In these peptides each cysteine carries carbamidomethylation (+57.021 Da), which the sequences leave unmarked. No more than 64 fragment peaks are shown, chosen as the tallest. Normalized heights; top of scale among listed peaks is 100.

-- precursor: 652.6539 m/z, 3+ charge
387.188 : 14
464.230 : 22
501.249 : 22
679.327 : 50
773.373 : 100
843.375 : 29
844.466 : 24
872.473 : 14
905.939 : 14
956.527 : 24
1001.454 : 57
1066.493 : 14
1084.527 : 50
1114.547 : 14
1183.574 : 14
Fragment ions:
m/z 464.230: y3+ +WMK
m/z 679.327: y5+ +SQ
m/z 1084.527: y8+ +ELY
m/z 1183.574: y9+ +V
m/z 773.373: b6+
m/z 387.188: b6++
m/z 1001.454: b8+ +VE
m/z 501.249: b8++
m/z 1114.547: b9+ +L
m/z 1066.493: y8-H2O+
Ranking: {"ECRDLVVELYSQWMK": 0.90}
Modified residues: only the fixed ones
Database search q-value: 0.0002
Protein: Aminopeptidase N (Anpep, P97449)
Organism: Mus musculus
Neutral mass: 1954.940 Da
Order taken from the database: E1-V6, S11-Q12, W13-K15

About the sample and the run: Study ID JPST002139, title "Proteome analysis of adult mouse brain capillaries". The sample was sourced from Mus musculus. Sample details: time: adult. Enzyme: trypsin. Data were collected on TripleTOF 5600.